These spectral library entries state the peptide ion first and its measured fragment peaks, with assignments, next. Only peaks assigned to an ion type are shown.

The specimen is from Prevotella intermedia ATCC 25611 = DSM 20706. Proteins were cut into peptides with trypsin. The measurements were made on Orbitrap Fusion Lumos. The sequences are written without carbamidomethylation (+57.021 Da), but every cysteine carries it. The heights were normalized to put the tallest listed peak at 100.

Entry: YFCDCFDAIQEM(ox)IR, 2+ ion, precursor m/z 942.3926
120.080	59	immonium F
133.043	36	immonium C(cam)
136.075	68	immonium Y
175.119	38	y1
271.177	10	y2-NH3
283.144	100	a2
288.203	15	y2
311.138	29	b2
371.239	12	y3-CH4SO
423.133	24	internal-FCD
436.096	32	internal-CDC
471.172	12	b3
500.282	8	y4-CH4SO
564.280	18	y4
628.342	31	y5-CH4SO
692.340	41	y5
741.429	31	y6-CH4SO
805.425	16	y6
812.463	63	y7-CH4SO
876.457	20	y7
927.490	55	y8-CH4SO
991.488	40	y8
1074.558	50	y9-CH4SO
1138.557	24	y9
1234.587	40	y10-CH4SO
1298.587	10	y10
1349.617	36	y11-CH4SO
1413.604	12	y11
1509.646	27	y12-CH4SO
Certainty: confident

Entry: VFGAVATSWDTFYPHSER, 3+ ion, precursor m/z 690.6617
110.071	21	immonium H
120.080	71	immonium F
136.075	50	immonium Y
143.118	8	internal-AV-CO
159.091	48	immonium W
171.113	12	internal-AV
175.119	35	y1
199.071	7	internal-DT-H2O
205.097	12	internal-FG
217.082	12	internal-DT
219.149	64	a2
228.134	27	internal-GAV
247.144	23	b2
276.134	19	internal-FGA
304.165	35	b3
347.208	14	a4
375.203	17	b4
391.194	15	y3
528.255	8	y4
625.306	100	y5
788.369	43	y6
935.438	28	y7
1036.486	37	y8
1151.513	44	y9
1337.593	20	y10
1424.624	22	y11
1525.668	12	y12
1596.700	9	y13
Certainty: confident

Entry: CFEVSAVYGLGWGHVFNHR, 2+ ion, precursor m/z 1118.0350
133.043	7	a1
175.119	24	y1
229.118	4	internal-EV
240.134	4	internal-VSA-H2O
258.145	6	internal-VSA
277.118	9	internal-FE
280.111	54	a2
308.106	50	b2
312.178	14	y2
376.187	7	internal-FEV
409.154	5	a3
409.194	4	y3-NH3
419.139	5	b3-H2O
426.221	13	y3
437.149	100	b3
508.223	7	a4
518.207	4	b4-H2O
536.218	17	b4
555.273	4	y9²⁺
556.265	4	y4-NH3
573.290	28	y4
605.238	7	b5-H2O
623.250	5	b5
640.326	5	y11²⁺
672.358	16	y5
676.276	13	b6-H2O
694.287	13	b6
721.858	7	y12²⁺
793.357	4	b7
809.417	16	y6
849.412	5	y7-NH3
850.423	6	y15²⁺
866.438	34	y7
1052.517	15	y8
1092.514	7	y9-NH3
1109.537	65	y9
1222.622	19	y10
1262.623	9	y11-NH3
1279.644	67	y11
1425.681	12	y12-NH3
1442.707	86	y12
1524.755	5	y13-NH3
1541.775	34	y13
1612.811	21	y14
1682.825	7	y15-NH3
1699.844	42	y15
1798.913	8	y16
1927.949	5	y17
Certainty: confident

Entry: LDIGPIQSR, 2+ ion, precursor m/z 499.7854
86.096	78	immonium L/I
127.086	1	internal-GP-CO
143.118	1	internal-IG-CO
155.081	3	internal-GP
171.113	3	internal-IG
175.119	5	y1
183.149	4	internal-PI-CO
201.123	20	a2
211.144	2	internal-PI
229.118	27	b2
262.151	5	y2
268.166	2	internal-IGP
286.140	5	internal-DIG
300.677	27	y5²⁺
324.192	1	b3-H2O
329.188	7	y6²⁺
339.203	2	internal-PIQ
342.202	1	b3
373.183	3	y3-NH3
385.730	3	y7²⁺
390.210	11	y3
396.224	2	internal-GPIQ
399.224	2	b4
503.294	7	y4
583.320	2	y5-NH3
600.347	47	y5
639.358	2	y6-H2O
640.342	4	y6-NH3
657.368	100	y6
770.452	29	y7
885.478	18	y8
Certainty: confident

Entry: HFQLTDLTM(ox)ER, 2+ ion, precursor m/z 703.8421
101.071	4	immonium Q
110.071	100	immonium H
120.080	15	immonium F
175.119	17	y1
249.090	6	internal-TM(ox)
257.139	64	a2
276.134	10	internal-FQ
285.134	75	b2
395.182	34	b3-H2O
413.193	9	b3
526.277	10	b4
601.330	17	y5-CH4SO
665.327	12	y5
671.841	29	p-CH4SO²⁺
694.836	4	p-H2O²⁺
716.357	6	y6-CH4SO
780.356	5	y6
817.405	19	y7-CH4SO
881.401	16	y7
930.487	24	y8-CH4SO
994.483	11	y8
1058.545	36	y9-CH4SO
1122.542	22	y9
1205.613	27	y10-CH4SO
1269.613	26	y10
Certainty: confident